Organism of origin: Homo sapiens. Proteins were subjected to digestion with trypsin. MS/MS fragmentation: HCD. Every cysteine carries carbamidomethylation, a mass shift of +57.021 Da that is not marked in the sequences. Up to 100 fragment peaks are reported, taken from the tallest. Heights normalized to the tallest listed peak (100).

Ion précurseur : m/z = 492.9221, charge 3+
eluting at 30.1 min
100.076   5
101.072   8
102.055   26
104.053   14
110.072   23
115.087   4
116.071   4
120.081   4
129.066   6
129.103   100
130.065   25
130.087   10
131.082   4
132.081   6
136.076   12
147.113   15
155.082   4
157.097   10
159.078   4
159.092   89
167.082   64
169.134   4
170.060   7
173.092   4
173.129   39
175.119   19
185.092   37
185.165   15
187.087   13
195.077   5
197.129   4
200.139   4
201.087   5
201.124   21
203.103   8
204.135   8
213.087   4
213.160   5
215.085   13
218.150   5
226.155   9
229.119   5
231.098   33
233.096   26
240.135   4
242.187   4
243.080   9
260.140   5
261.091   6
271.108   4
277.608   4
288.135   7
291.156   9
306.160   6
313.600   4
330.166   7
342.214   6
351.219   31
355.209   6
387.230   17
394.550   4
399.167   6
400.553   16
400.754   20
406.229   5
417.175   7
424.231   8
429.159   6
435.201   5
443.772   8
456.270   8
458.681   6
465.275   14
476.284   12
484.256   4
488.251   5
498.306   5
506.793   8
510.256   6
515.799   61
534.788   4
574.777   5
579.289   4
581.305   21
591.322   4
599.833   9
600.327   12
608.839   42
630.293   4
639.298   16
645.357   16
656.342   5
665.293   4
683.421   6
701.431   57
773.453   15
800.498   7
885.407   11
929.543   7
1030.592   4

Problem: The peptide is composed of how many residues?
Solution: It has 13 residues.

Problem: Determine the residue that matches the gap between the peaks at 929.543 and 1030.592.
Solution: The interval measures 101.049 and matches threonine (T), residue mass 101.048.

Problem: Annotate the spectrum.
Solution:
147.113 → y1
204.135 → y2
476.284 → y5
701.431 → y7
351.219 → y7^2
800.498 → y8
400.754 → y8^2
929.543 → y9
465.275 → y9^2
1030.592 → y10
515.799 → y10^2
608.839 → y11^2
406.229 → y11^3
261.091 → b2
129.103 → y1-H2O
130.087 → y1-NH3
683.421 → y7-H2O
342.214 → y7-H2O^2
456.270 → y9-H2O^2
506.793 → y10-H2O^2
599.833 → y11-H2O^2
600.327 → y11-NH3^2
243.080 → b2-H2O
429.159 → b3-H2O
102.055 → a1
233.096 → a2
330.166 → internal TEV
399.167 → internal WTE-H2O
417.175 → internal WTE
498.306 → internal PKSGK
104.053 → immonium M
159.092 → immonium W

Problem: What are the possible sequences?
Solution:
- EMWTEVPKSGKGK (confidence 0.99)